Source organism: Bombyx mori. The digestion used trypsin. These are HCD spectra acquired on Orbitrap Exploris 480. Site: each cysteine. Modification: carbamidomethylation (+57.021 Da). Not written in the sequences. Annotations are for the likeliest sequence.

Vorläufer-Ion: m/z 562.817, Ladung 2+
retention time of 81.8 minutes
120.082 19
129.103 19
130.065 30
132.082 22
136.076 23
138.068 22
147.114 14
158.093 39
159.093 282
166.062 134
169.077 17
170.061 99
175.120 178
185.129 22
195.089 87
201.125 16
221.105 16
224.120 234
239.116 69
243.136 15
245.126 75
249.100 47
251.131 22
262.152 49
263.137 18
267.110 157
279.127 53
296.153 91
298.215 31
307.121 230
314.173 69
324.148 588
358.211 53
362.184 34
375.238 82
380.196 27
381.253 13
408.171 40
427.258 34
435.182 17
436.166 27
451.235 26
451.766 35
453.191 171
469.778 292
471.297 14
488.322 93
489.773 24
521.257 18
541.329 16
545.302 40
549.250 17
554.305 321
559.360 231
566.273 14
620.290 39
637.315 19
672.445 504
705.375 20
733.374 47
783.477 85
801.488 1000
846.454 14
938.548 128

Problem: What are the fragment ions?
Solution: 801.488 -> y7; 324.148 -> b2; 672.445 -> y6; 554.305 -> prec-NH3^2; 469.778 -> y8^2; 159.093 -> imm W; 559.360 -> y5; 175.120 -> y1; 453.191 -> b3; 267.110 -> internal HE; 938.548 -> y8; 488.322 -> y4; 296.153 -> a2; 783.477 -> y7-H2O; 375.238 -> y3; 245.126 -> y2-NH3; 314.173 -> internal ELA; 239.116 -> internal HE-CO; 358.211 -> y3-NH3; 262.152 -> y2; 249.100 -> internal HE-H2O; 158.093 -> y1-NH3; 362.184 -> internal HEL-H2O; 427.258 -> internal ELAI; 298.215 -> internal LAI; 380.196 -> internal HEL; 451.235 -> internal HELA; 185.129 -> internal LA; 637.315 -> b5; 435.182 -> b3-H2O; 201.125 -> internal LS; 243.136 -> internal EL; 471.297 -> y4-NH3; 566.273 -> b4

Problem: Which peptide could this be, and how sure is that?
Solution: WHELAILSR [almost certain, 99%]

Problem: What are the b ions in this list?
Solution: b2, b3, b4 and b5.

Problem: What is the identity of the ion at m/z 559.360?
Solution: The signal at m/z 559.360 corresponds to y5, namely the last 5 residues (AILSR), charge 1+.